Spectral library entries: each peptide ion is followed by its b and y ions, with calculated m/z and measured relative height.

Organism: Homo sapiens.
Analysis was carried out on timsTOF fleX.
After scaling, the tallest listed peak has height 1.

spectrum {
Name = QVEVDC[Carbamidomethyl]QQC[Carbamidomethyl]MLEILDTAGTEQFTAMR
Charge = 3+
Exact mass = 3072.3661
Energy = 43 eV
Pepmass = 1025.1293
mz	RA	ion
664.3010	0.712	y12 2+
753.3712	0.407	y6
859.3615	0.525	b7
882.4138	0.932	y7
963.9686	0.186	y17 2+
983.4615	1.000	y8
987.4200	0.441	b8
1040.4829	0.390	y9
1111.5200	0.559	y10
}

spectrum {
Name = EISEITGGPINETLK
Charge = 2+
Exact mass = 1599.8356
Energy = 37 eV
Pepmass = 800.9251
mz	RA	ion
572.2926	0.057	b5
787.3832	0.137	b8
871.4883	0.120	y8
928.5098	0.297	y9
997.5201	0.160	b10
1029.5575	1.000	y10
1111.5630	0.223	b11
1142.6416	0.223	y11
1358.7162	0.143	y13
}

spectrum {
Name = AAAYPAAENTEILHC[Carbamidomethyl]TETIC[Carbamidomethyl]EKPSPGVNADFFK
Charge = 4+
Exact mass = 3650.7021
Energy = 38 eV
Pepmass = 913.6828
mz	RA	ion
726.8595	0.842	b14 2+
905.4456	1.000	y16 2+
994.4993	0.368	y9
1089.4847	0.316	b11
}

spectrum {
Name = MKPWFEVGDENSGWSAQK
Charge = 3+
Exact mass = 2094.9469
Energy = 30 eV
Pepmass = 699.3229
mz	RA	ion
777.3470	0.708	y14 2+
832.3641	0.338	b14 2+
877.4163	0.185	y8
911.3987	0.908	b16 2+
918.4542	0.615	b7
918.9130	0.539	y16 2+
975.4280	1.000	b17 2+
975.4757	0.415	b8
1006.4589	0.677	y9
1090.5027	0.631	b9
1178.5072	0.631	y11
1406.6183	0.831	y13
}

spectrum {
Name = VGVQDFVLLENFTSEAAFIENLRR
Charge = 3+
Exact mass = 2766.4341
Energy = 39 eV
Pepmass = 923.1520
mz	RA	ion
834.4286	0.198	y14 2+
858.4720	0.064	b8
898.9500	0.343	y15 2+
947.5421	0.297	y7
955.4919	0.314	y16 2+
971.5560	0.064	b9
1012.0340	1.000	y17 2+
1061.5682	0.273	y18 2+
1089.6163	0.058	y9
1135.1024	0.535	y19 2+
1192.6158	0.128	y20 2+
1214.6416	0.256	b11
}

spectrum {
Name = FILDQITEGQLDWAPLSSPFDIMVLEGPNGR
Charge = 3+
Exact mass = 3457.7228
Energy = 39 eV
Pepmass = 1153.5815
mz	RA	ion
914.9667	0.980	y17 2+
960.5037	0.400	b8
972.4931	0.220	y9
1043.5249	1.000	y19 2+
1618.7894	0.200	y15
}

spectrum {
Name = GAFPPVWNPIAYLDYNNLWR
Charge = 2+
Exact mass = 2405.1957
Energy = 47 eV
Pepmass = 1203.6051
mz	RA	ion
865.4315	0.457	y6
869.4305	0.428	b8
966.4832	0.209	b9
980.4584	0.457	y7
1079.5673	1.000	b10
1093.5425	0.105	y8
1150.6044	0.095	b11
1327.6429	0.305	y10
}

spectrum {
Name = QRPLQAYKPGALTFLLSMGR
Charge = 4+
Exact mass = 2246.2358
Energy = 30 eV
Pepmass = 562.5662
mz	RA	ion
786.4383	0.741	b14 2+
823.4495	0.222	y7
924.4971	0.463	y8
985.5578	0.222	b8
1037.5812	1.000	y9
}

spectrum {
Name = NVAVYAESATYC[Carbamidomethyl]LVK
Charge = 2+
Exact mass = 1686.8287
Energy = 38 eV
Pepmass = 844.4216
mz	RA	ion
547.2875	0.333	b5
854.4440	0.944	y7
941.4761	1.000	y8
1070.5187	0.917	y9
1141.5558	0.667	y10
}

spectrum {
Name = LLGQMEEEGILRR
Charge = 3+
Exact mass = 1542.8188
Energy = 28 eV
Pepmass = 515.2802
mz	RA	ion
659.3326	1.000	y11 2+
715.8746	0.760	y12 2+
987.4452	0.613	b9
1001.5374	0.427	y8
}

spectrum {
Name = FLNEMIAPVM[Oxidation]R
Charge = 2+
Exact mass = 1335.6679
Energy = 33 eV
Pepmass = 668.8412
mz	RA	ion
833.4372	0.567	y7
962.4798	0.717	y8
1015.5281	0.833	b9
1076.5227	1.000	y9
1189.6068	0.450	y10
}